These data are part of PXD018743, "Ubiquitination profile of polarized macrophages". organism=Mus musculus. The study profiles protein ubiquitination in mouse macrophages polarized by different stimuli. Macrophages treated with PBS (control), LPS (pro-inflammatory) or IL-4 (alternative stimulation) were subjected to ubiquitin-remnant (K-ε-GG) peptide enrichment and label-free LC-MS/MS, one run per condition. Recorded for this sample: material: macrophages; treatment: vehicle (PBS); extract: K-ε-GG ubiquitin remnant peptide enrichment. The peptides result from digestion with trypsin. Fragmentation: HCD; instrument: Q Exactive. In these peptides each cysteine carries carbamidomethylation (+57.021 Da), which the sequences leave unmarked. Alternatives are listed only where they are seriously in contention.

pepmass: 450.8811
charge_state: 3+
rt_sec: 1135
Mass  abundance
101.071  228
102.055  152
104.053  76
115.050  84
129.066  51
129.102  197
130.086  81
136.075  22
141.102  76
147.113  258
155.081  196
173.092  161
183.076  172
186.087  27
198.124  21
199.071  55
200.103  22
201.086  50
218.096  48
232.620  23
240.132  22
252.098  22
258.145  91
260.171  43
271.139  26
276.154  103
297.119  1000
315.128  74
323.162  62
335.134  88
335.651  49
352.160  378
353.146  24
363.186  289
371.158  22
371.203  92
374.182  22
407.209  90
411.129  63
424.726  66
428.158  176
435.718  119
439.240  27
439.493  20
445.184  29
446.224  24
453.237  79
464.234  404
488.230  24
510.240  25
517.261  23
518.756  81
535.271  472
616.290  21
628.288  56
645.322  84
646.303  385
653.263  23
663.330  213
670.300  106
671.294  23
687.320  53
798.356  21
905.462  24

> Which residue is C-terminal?
That is lysine (K).

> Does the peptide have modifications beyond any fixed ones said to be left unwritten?
Yes, it bears a diglycine remnant of ubiquitin on K5.

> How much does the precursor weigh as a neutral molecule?
Using (m/z − 1.00728) × 3, the mass is 1349.621 Da.

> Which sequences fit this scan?
EANMK[GG]QATSEK
Confidence: 99%

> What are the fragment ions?
147.113 [y1] | 276.154 [y2] | 363.186 [y3] | 464.234 [y4] | 232.620 [y4(2+)] | 535.271 [y5] | 663.330 [y6] | 905.462 [y7] | 453.237 [y7(2+)] | 518.756 [y8(2+)] | 201.086 [b2] | 315.128 [b3] | 129.102 [y1-H2O] | 130.086 [y1-NH3] | 258.145 [y2-H2O] | 446.224 [y4-H2O] | 517.261 [y5-H2O] | 645.322 [y6-H2O] | 646.303 [y6-NH3] | 323.162 [y6-H2O(2+)] | 510.240 [y8-NH3(2+)] | 183.076 [b2-H2O] | 297.119 [b3-H2O] | 428.158 [b4-H2O] | 670.300 [b5-H2O] | 335.651 [b5-H2O(2+)] | 798.356 [b6-H2O] | 102.055 [a1] | 173.092 [a2] | 186.087 [int(AN)] | 200.103 [int(QA)] | 371.203 [int(K[GG]Q)] | 374.182 [int(MK[GG])] | 488.230 [int(NMK[GG])] | 101.071 [imm(Q)] | 104.053 [imm(M)]

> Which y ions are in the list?
y1, y2, y3, y4, y5, y6, y7 and y8.

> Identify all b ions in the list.
b2 and b3.

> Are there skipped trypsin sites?
No.

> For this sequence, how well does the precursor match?
Compared with the calculated m/z (450.8821), the error amounts to -2.3 ppm.